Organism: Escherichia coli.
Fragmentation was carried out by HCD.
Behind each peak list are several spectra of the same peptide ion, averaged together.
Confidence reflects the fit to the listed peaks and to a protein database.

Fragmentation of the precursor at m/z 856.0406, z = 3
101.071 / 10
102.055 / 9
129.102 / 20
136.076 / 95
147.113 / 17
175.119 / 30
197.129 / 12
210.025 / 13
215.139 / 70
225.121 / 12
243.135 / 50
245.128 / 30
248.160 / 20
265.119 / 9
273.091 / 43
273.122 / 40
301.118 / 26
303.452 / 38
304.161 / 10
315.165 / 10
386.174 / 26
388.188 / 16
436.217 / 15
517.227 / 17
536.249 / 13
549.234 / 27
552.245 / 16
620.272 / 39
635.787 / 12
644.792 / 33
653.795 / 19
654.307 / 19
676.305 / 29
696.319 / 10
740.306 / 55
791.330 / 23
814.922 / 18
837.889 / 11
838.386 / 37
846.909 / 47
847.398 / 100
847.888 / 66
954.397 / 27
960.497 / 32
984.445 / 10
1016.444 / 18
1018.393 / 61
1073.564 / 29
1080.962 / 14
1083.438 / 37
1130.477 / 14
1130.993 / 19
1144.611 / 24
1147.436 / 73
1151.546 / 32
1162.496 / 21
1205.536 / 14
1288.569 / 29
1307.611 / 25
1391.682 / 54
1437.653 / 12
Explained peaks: 175.119 [y1 +R] | 304.161 [y2 +E] | 536.249 [y4 +TM] | 740.306 [y6 +GM[Oxidation]] | 1018.393 [y8 +YD] | 1147.436 [y9 +E] | 1016.444 [y17++] | 1080.962 [y18++ +E] | 1162.496 [y19++ +Y] | 243.135 [b2 +EL] | 1205.536 [b10] | 653.795 [b11++ +T] | 676.305 [y6-CH4SO] | 791.330 [y7-CH4SO] | 954.397 [y8-CH4SO] | 1083.438 [y9-CH4SO] | 984.445 [y17-CH4SO++] | 225.121 [b2-H2O] | 388.188 [b3-H2O] | 517.227 [b4-H2O] | 1288.569 [b11-H2O] | 644.792 [b11-H2O++] | 847.398 [b14-H2O++] | 847.888 [b14-NH3++] | 102.055 [a1] | 215.139 [a2] | 273.122 [GNT internal] | 136.076 [imm Y] | 654.307 [b11++ isotope]
Potential peptides:
- ELYEVERDGNTIEYDGM[Oxidation]TMER	50%
- ELYEVERDGNTIEYDGMTM[Oxidation]ER	50%
The site of the modification is ambiguous.